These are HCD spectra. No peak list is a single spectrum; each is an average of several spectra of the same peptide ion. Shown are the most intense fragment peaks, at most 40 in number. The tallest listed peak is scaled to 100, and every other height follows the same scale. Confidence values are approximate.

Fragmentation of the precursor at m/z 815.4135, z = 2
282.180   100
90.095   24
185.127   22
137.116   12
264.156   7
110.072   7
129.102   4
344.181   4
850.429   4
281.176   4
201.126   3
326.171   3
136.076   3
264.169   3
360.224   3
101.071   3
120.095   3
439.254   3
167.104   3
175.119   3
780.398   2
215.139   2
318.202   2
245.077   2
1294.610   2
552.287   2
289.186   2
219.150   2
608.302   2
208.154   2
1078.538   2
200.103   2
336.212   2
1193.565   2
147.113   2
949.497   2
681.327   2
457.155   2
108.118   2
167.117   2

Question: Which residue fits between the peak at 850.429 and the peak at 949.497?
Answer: Taking the difference yields 99.068, in agreement with valine (V), residue mass 99.068.

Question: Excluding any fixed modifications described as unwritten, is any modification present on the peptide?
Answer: Yes, it has a heavy SILAC label on K1 and a heavy SILAC label on R14.

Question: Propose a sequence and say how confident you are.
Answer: K[Label:13C(6)15N(2)]AQTDEVLENPDPR[Label:13C(6)15N(4)]
Est. probability: 99%
Could also be: none

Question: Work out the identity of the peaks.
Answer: 101.071: Q immonium, 167.117: y1-H2O, 185.127: y1, 200.103: internal AQ, 208.154: b2, 245.077: internal DE, 264.169: y2-H2O, 282.180: y2, 318.202: b3-H2O, 336.212: b3, 552.287: b5, 608.302: y5, 681.327: b6, 780.398: b7, 850.429: y7, 949.497: y8, 1078.538: y9, 1193.565: y10, 1294.610: y11

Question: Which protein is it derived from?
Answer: N5-carboxyaminoimidazole ribonucleotide mutase (purE, P0AG18), residues 153 to 166.

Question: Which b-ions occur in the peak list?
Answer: b2, b3, b5, b6 and b7.

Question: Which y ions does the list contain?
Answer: y1, y2, y5, y7, y8, y9, y10 and y11.

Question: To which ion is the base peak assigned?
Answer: The peak at m/z 282.180 is the ion y2, which here means the last 2 residues (PR), charge 1+.